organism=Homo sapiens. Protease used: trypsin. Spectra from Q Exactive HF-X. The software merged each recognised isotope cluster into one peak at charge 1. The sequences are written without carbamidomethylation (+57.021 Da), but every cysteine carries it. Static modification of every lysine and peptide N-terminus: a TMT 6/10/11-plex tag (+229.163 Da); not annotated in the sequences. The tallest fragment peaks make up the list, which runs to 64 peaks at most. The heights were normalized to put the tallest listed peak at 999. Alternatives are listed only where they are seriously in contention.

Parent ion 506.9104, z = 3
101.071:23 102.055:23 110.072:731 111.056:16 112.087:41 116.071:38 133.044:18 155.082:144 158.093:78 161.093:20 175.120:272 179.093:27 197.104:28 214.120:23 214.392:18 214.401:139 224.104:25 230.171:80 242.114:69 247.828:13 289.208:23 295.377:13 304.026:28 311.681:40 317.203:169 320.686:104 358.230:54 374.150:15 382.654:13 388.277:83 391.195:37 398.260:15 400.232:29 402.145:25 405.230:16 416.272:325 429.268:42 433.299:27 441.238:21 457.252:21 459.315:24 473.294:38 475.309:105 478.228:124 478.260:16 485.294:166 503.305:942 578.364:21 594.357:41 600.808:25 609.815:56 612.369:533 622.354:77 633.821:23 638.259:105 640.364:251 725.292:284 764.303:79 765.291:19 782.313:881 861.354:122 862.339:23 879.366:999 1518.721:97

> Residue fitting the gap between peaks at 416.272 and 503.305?
A difference of 87.033 is observed; it matches serine (S), residue mass 87.032.

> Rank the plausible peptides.
SVSHPGSCSSER
Confidence: secure

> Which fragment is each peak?
175.120,y1 +R
391.195,y3 +SE
478.228,y4 +S
638.259,y5 +C
725.292,y6 +S
782.313,y7 +G
879.366,y8 +P
317.203,b1 +S
416.272,b2 +V
503.305,b3 +S
640.364,b4 +H
320.686,b4^2
441.238,b7^2 +PGS
158.093,y1-NH3
764.303,y7-H2O
765.291,y7-NH3
382.654,y7-H2O^2
861.354,y8-H2O
862.339,y8-NH3
398.260,b2-H2O
485.294,b3-H2O
622.354,b4-H2O
311.681,b4-H2O^2
289.208,a1
388.277,a2
475.309,a3
612.369,a4
1518.721,prec
155.082,int(PG)
224.104,int(PGS-H2O)
242.114,int(PGS)
402.145,int(PGSC)
102.055,imm E
110.072,imm H
112.087,imm R-NH3
133.044,imm C(cam)
230.171,whole tag